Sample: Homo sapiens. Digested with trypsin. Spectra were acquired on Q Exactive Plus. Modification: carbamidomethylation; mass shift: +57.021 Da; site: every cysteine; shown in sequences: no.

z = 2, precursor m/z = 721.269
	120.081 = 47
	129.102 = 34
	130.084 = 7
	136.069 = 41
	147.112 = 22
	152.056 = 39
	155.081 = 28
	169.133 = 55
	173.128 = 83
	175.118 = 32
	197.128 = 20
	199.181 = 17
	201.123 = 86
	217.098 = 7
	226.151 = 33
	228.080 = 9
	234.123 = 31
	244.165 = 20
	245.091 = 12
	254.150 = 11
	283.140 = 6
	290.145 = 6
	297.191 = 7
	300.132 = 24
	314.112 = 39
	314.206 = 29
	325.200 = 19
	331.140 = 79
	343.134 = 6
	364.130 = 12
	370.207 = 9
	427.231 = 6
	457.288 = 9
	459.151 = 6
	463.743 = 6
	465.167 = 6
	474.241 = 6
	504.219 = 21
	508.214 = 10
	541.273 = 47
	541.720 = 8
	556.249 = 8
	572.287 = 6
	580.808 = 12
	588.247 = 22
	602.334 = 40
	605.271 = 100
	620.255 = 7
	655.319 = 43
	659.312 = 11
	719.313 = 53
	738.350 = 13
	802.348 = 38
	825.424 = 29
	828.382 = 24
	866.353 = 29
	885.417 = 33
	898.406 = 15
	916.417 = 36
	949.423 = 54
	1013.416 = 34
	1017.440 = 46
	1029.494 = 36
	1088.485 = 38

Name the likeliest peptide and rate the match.
NFS(+79.97)FM(+15.99)NPGM(+15.99)ER (99%)

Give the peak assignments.
ion	m/z
y5	605.271
b3-H3PO4	331.140
y8-CH4SO	949.423
y6	719.313
imm F	120.081
y5-CH4SO	541.273
y6-CH4SO	655.319
y7-CH4SO	802.348
y8	1013.416
y1	175.118
a2	234.123
y7	866.353
y5-NH3	588.247
b2-NH3	245.091
y4	508.214
y9-H3PO4++	541.720

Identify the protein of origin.
Protein kinase C theta type (PRKCQ, Q04759), residues 693 to 703.

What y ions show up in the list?
y1, y4, y5, y6, y7 and y8.